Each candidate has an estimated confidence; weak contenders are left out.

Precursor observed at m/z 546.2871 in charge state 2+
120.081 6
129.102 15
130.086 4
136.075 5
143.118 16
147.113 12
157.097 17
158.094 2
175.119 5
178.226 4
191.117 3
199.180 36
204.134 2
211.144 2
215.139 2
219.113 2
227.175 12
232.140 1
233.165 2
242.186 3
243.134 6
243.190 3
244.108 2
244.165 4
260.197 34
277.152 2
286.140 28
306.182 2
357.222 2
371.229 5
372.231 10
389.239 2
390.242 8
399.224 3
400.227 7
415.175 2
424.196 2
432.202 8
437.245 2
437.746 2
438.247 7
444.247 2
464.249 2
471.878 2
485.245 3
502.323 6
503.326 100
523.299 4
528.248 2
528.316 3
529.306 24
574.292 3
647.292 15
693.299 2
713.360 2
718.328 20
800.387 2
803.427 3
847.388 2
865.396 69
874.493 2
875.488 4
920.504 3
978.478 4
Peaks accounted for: y1 = 175.119 | y3 = 432.202 | y5 = 647.292 | y6 = 718.328 | y7 = 865.396 | y8 = 978.478 | b2 = 227.175 | y1-NH3 = 158.094 | y3-NH3 = 415.175 | y7-H2O = 847.388 | y7-H2O^2 = 424.196 | b5-H2O = 528.316 | a2 = 199.180 | imm. F = 120.081
Best match: IIFATNPC(cam)R
Certainty: 0.99
Other candidates: n/a
PTMs: carbamidomethylation on C8; Elemental formula: C48H78N14O13S; Precursor mass error: +0.3 ppm; Share of listed intensity explained: 33%; Cleavages seen: 6 of 8; Observed mass: 1090.560 Da; Residues the ladder does not order: T5-N6, P7-C8

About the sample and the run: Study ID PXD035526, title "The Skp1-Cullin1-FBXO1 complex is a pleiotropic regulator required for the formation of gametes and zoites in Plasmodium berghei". The sample comes from Plasmodium berghei anka. Recorded for this sample: strain: ANKA; extract: anti-HA co-immunoprecipitation.